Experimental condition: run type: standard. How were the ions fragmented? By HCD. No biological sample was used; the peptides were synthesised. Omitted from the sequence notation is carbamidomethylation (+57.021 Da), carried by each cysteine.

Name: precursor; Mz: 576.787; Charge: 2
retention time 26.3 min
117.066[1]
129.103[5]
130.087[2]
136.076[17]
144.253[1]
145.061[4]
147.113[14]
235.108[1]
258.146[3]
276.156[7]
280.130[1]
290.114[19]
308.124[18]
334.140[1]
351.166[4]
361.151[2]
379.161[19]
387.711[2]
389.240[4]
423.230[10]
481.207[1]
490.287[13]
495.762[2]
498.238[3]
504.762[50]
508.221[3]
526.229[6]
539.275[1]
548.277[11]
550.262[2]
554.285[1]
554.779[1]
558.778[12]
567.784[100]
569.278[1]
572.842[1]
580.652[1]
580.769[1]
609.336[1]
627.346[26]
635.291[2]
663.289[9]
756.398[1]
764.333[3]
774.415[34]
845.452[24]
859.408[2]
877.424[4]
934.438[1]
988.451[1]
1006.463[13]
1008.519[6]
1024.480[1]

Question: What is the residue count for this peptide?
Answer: Residues: 10.

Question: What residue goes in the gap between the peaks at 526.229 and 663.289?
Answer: The two peaks differ by 137.060; this matches histidine (H), residue mass 137.059.

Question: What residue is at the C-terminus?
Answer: That is lysine (K).

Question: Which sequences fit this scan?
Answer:
#1 GSYAFHTLEK | 99%

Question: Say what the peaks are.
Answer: 117.07 a2; 129.10 y1-H2O; 130.09 y1-NH3; 136.08 imm. Y; 145.06 b2; 147.11 y1; 235.11 int. YA; 258.15 y2-H2O; 276.16 y2; 280.13 a3; 290.11 b3-H2O; 308.12 b3; 351.17 a4; 361.15 b4-H2O; 379.16 b4; 387.71 y6++; 389.24 y3; 423.23 y7++; 490.29 y4; 498.24 a5; 504.76 y8++; 508.22 b5-H2O; 526.23 b5; 539.28 y9-H2O++; 548.28 y9++; 567.78 precursor-H2O++; 609.34 y5-H2O; 627.35 y5; 635.29 a6; 663.29 b6; 756.40 y6-H2O; 764.33 b7; 774.42 y6; 845.45 y7; 859.41 b8-H2O; 877.42 b8; 988.45 b9-H2O; 1006.46 b9; 1008.52 y8

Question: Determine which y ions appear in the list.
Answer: y1, y2, y3, y4, y5, y6, y7, y8 and y9.